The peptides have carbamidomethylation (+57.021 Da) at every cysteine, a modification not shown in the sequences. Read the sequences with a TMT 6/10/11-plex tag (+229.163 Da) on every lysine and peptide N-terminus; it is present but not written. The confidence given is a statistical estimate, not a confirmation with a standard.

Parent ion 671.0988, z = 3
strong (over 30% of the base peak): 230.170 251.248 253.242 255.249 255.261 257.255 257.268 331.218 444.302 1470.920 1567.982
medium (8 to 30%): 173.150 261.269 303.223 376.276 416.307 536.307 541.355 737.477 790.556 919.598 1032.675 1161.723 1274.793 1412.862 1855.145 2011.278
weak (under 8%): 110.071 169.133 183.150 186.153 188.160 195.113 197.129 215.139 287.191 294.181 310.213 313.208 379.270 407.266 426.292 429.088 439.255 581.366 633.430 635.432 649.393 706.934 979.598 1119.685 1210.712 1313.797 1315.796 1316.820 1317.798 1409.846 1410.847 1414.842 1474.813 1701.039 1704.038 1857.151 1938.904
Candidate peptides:
* TLPPVLELEGKK (confidence 99%)
Chemical formula: C85[13C]12H166N17[15N]3O24; Mass error: +2.4 ppm; Matched intensity: 43%; Bond coverage: 9 of 11; Source protein: Adenylyl cyclase-associated protein (A0A3Q2D8C3); Protein's organism: Cyprinodon variegatus; Order taken from the database: P4-V5, G10-K11
Explained peaks: 230.170: intact tag | 294.181: internal PPV | 303.223: a1 | 310.213: internal PVL | 331.218: b1 | 376.276: y1 | 407.266: internal LPPV | 416.307: a2 | 426.292: b2-H2O | 439.255: internal PVLE | 444.302: b2 | 536.307: internal PPVLE | 541.355: b3 | 581.366: y6^2 | 649.393: internal PPVLEL | 737.477: b5 | 790.556: y3 | 919.598: y4 | 979.598: b7 | 1032.675: y5 | 1161.723: y6 | 1470.920: y9 | 1567.982: y10 | 2011.278: precursor

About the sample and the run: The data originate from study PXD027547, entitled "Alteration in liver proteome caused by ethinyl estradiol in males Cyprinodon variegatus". The sample analysed here came from Cyprinodon variegatus. Experimental condition: run type: fraction series; material: liver; sex: male; TMT mix: 5 ethinyl estradiol 100 ng/L pools and 5 solvent control (DMSO) pools; time: 7 days exposure. The peptides come from proteins digested with trypsin. Measurements were performed with LTQ Orbitrap Elite as the instrument.